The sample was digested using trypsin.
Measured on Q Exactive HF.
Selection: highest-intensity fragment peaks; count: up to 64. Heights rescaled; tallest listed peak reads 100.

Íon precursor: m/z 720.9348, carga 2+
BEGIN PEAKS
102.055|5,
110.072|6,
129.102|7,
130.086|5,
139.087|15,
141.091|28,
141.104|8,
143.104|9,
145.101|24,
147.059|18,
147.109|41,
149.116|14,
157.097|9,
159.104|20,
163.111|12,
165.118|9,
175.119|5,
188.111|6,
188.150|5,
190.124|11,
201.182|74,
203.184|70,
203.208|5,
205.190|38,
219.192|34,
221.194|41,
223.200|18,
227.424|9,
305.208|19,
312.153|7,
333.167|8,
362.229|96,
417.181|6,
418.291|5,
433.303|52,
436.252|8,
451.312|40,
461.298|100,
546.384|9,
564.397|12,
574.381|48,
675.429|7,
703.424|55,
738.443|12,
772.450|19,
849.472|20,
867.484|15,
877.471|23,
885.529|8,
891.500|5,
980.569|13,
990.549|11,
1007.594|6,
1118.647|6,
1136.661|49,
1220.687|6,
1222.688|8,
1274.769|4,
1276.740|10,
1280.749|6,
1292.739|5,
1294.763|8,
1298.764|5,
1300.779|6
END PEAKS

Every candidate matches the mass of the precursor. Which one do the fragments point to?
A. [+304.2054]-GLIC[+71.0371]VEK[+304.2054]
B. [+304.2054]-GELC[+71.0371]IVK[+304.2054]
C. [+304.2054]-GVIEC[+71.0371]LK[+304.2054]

The answer is [+304.2054]-GVIEC[+71.0371]LK[+304.2054], option C.

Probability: 0.90
Fragment annotation: 451.312: y1, 564.397: y2, 738.443: y3, 867.484: y4, 980.569: y5, 362.229: b1, 461.298: b2, 574.381: b3, 703.424: b4, 877.471: b5, 990.549: b6, 849.472: y4-H2O, 433.303: a2, 546.384: a3, 675.429: a4, 102.055: E immonium, 305.208: intact tag